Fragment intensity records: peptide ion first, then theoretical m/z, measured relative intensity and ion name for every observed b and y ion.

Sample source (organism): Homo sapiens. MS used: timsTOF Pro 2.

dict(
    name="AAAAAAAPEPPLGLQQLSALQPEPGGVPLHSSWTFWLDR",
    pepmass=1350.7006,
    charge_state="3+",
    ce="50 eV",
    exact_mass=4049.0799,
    msms=[(356.193, 55, "b5"), (427.230, 66, "b6"), (498.267, 58, "b7"), (595.320, 75, "b8"), (724.359, 53, "y11^2+"), (724.362, 52, "b9"), (821.415, 57, "b10"), (918.468, 7, "b11"), (1201.658, 100, "b14"), (1297.164, 39, "y23^2+"), (1329.716, 48, "b15")]
)

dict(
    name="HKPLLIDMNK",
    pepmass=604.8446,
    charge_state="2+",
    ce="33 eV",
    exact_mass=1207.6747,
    msms=[(266.161, 100, "b2"), (507.223, 89, "y4"), (589.382, 67, "b5"), (620.307, 90, "y5"), (702.466, 81, "b6"), (733.391, 81, "y6"), (817.493, 29, "b7"), (943.528, 89, "y8"), (948.534, 38, "b8"), (1071.623, 49, "y9")]
)

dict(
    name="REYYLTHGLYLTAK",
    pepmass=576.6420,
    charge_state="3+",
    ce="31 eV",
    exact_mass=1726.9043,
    msms=[(319.198, 29, "y3"), (413.708, 43, "b6^2+"), (449.214, 23, "b3"), (451.758, 53, "y8^2+"), (482.238, 100, "b7^2+"), (510.749, 94, "b8^2+"), (567.291, 31, "b9^2+"), (595.345, 24, "y5"), (612.278, 28, "b4"), (648.822, 29, "b10^2+"), (705.364, 31, "b11^2+"), (708.429, 10, "y6"), (725.362, 36, "b5"), (755.888, 40, "b12^2+"), (765.451, 30, "y7"), (826.409, 17, "b6"), (902.509, 40, "y8"), (963.468, 67, "b7"), (1133.574, 26, "b9")]
)

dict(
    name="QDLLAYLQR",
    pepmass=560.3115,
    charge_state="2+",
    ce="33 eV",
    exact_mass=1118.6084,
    msms=[(244.093, 18, "b2"), (303.178, 7, "y2"), (357.177, 20, "b3"), (416.262, 7, "y3"), (470.261, 7, "b4"), (541.298, 4, "b5"), (579.325, 59, "y4"), (650.362, 100, "y5"), (704.361, 3, "b6"), (763.446, 8, "y6"), (876.530, 16, "y7"), (945.504, 3, "b8"), (991.557, 5, "y8")]
)

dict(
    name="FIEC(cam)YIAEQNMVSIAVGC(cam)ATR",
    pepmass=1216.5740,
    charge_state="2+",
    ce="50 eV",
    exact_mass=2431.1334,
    msms=[(261.160, 41, "b2"), (347.204, 53, "y3"), (507.234, 29, "y4"), (550.233, 26, "b4"), (564.256, 98, "y5"), (663.324, 44, "y6"), (713.296, 44, "b5"), (734.361, 54, "y7"), (826.380, 33, "b6"), (847.445, 15, "y8"), (897.417, 100, "b7"), (934.477, 39, "y9"), (1026.460, 5, "b8"), (1033.546, 29, "y10"), (1154.519, 29, "b9"), (1164.586, 32, "y11"), (1278.629, 20, "y12"), (1399.602, 26, "b11"), (1406.688, 10, "y13"), (1498.671, 5, "b12"), (1535.730, 26, "y14"), (1606.768, 24, "y15")]
)

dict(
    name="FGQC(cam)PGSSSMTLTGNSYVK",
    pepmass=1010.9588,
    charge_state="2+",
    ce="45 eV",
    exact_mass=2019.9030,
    msms=[(493.186, 100, "b4"), (647.261, 33, "b6"), (734.293, 64, "b7"), (768.389, 35, "y7"), (1039.397, 63, "b10"), (1431.678, 8, "y14"), (1528.731, 96, "y15")]
)

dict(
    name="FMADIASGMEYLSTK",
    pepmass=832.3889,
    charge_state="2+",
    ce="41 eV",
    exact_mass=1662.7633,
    msms=[(335.193, 68, "y3"), (448.277, 62, "y4"), (465.180, 80, "b4"), (578.264, 51, "b5"), (611.340, 63, "y5"), (649.301, 64, "b6"), (736.333, 56, "b7"), (740.383, 63, "y6"), (793.355, 29, "b8"), (871.423, 55, "y7"), (928.444, 53, "y8"), (1015.477, 100, "y9"), (1053.438, 43, "b10"), (1086.514, 54, "y10"), (1199.598, 43, "y11"), (1314.625, 17, "y12"), (1385.662, 15, "y13")]
)

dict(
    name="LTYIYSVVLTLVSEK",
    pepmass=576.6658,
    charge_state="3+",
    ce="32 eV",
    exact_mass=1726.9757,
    msms=[(363.187, 90, "y3"), (395.239, 65, "y7^2+"), (462.256, 98, "y4"), (491.286, 100, "b4"), (575.340, 66, "y5"), (654.350, 41, "b5"), (676.388, 65, "y6"), (741.382, 20, "b6"), (789.472, 46, "y7"), (888.540, 42, "y8"), (939.519, 20, "b8"), (1237.704, 31, "y11")]
)

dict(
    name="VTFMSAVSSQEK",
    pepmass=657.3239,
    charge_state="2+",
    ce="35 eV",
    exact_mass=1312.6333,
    msms=[(348.192, 26, "b3"), (404.214, 54, "y3"), (491.246, 21, "y4"), (566.264, 35, "b5"), (578.278, 30, "y5"), (637.301, 25, "b6"), (677.346, 27, "y6"), (748.384, 36, "y7"), (823.402, 20, "b8"), (835.416, 100, "y8"), (966.456, 40, "y9"), (1113.525, 30, "y10"), (1214.572, 27, "y11")]
)

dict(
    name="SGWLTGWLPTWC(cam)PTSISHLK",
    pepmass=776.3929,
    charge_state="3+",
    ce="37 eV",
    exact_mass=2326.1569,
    msms=[(331.140, 19, "b3"), (397.256, 14, "y3"), (441.756, 44, "y8^2+"), (444.224, 16, "b4"), (484.288, 11, "y4"), (521.771, 30, "y9^2+"), (545.272, 27, "b5"), (597.372, 28, "y5"), (602.293, 18, "b6"), (614.811, 11, "y10^2+"), (665.335, 20, "y11^2+"), (684.404, 23, "y6"), (713.861, 55, "y12^2+"), (770.403, 14, "y13^2+"), (785.452, 28, "y7"), (788.373, 16, "b7"), (863.443, 23, "y14^2+"), (882.504, 100, "y8"), (891.953, 17, "y15^2+"), (901.457, 25, "b8"), (942.477, 25, "y16^2+"), (998.509, 19, "b9"), (999.019, 20, "y17^2+"), (1042.535, 18, "y9"), (1099.557, 16, "b10"), (1228.614, 19, "y10"), (1426.715, 8, "y12"), (1445.667, 15, "b12")]
)

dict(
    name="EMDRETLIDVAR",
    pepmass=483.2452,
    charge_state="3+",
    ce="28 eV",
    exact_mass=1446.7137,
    msms=[(266.613, 38, "b4^2+"), (287.171, 64, "y5^2+"), (345.224, 31, "y3"), (460.251, 89, "y4"), (573.336, 91, "y5"), (594.323, 100, "y10^2+"), (659.843, 62, "y11^2+"), (661.261, 12, "b5"), (686.420, 40, "y6"), (762.309, 39, "b6"), (787.467, 22, "y7"), (875.393, 25, "b7"), (916.510, 25, "y8")]
)

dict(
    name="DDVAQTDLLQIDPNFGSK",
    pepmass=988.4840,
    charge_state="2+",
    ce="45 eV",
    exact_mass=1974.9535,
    msms=[(291.166, 46, "y3"), (330.130, 42, "b3"), (401.167, 72, "b4"), (438.235, 44, "y4"), (529.225, 32, "b5"), (552.278, 49, "y5"), (630.273, 47, "b6"), (649.330, 71, "y6"), (745.300, 33, "b7"), (764.357, 100, "y7"), (858.384, 42, "b8"), (877.441, 39, "y8"), (971.468, 31, "b9"), (1005.500, 37, "y9"), (1099.527, 39, "b10"), (1118.584, 67, "y10"), (1212.611, 24, "b11"), (1231.668, 30, "y11"), (1327.638, 31, "b12"), (1346.695, 32, "y12"), (1447.743, 42, "y13"), (1575.801, 35, "y14")]
)

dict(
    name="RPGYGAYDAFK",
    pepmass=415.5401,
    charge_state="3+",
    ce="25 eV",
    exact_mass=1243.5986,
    msms=[(254.161, 76, "b2"), (294.181, 61, "y2"), (311.183, 100, "b3"), (365.218, 58, "y3"), (474.246, 54, "b4"), (480.245, 53, "y4"), (531.267, 83, "b5"), (602.305, 61, "b6"), (643.309, 34, "y5"), (771.367, 18, "y7"), (880.395, 41, "b8"), (934.430, 37, "y8")]
)

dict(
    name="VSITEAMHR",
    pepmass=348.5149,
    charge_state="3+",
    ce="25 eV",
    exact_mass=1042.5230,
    msms=[(312.178, 29, "y2"), (372.677, 3, "y6^2+"), (443.218, 23, "y3"), (514.255, 84, "y4"), (643.298, 30, "y5"), (744.346, 100, "y6"), (857.430, 13, "y7")]
)